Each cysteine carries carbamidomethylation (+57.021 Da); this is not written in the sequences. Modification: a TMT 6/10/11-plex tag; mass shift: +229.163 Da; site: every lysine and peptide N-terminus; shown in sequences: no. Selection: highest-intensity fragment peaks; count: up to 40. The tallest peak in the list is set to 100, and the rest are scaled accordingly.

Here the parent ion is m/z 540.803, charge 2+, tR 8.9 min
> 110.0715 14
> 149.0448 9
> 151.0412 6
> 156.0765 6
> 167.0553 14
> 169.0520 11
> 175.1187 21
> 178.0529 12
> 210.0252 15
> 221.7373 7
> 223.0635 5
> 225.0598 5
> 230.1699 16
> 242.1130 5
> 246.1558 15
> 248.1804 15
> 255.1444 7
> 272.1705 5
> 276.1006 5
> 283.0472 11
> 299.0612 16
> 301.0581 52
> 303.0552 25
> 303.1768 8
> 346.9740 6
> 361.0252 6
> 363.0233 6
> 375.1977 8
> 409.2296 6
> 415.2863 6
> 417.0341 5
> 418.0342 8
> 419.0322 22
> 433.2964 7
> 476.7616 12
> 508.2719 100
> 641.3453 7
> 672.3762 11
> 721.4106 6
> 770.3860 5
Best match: EALEHPR - probable
PTMs: only the fixed ones | Formula: C44[13C]4H78N13[15N]O14 | Monoisotopic mass: 1079.5926 Da | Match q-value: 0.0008 | Protein match: DNA topoisomerase 1 (topA, A0ABX6NIU0)
Assignments:
> 110.0715 14 (imm. H)
> 149.0448 9 (unknown)
> 151.0412 6 (unknown)
> 156.0765 6 (unknown)
> 167.0553 14 (unknown)
> 169.0520 11 (unknown)
> 175.1187 21 (y1)
> 178.0529 12 (unknown)
> 210.0252 15 (unknown)
> 221.7373 7 (unknown)
> 223.0635 5 (unknown)
> 225.0598 5 (unknown)
> 230.1699 16 (cleaved tag)
> 242.1130 5 (unknown)
> 246.1558 15 (unknown)
> 248.1804 15 (unknown)
> 255.1444 7 (y2-17)
> 272.1705 5 (y2)
> 276.1006 5 (unknown)
> 283.0472 11 (unknown)
> 299.0612 16 (unknown)
> 301.0581 52 (unknown)
> 303.0552 25 (unknown)
> 303.1768 8 (unknown)
> 346.9740 6 (unknown)
> 361.0252 6 (unknown)
> 363.0233 6 (unknown)
> 375.1977 8 (unknown)
> 409.2296 6 (y3)
> 415.2863 6 (unknown)
> 417.0341 5 (unknown)
> 418.0342 8 (unknown)
> 419.0322 22 (unknown)
> 433.2964 7 (unknown)
> 476.7616 12 (unknown)
> 508.2719 100 (unknown)
> 641.3453 7 (unknown)
> 672.3762 11 (b4)
> 721.4106 6 (unknown)
> 770.3860 5 (unknown)

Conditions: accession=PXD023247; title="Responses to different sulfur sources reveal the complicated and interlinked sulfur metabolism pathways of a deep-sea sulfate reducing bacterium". Sample species: Oceanidesulfovibrio marinus. Conditions of this sample: run type: fraction series; strain: CS1; material: cells. The protease here was trypsin. Spectra were acquired by HCD fragmentation; the instrument was Q Exactive Plus.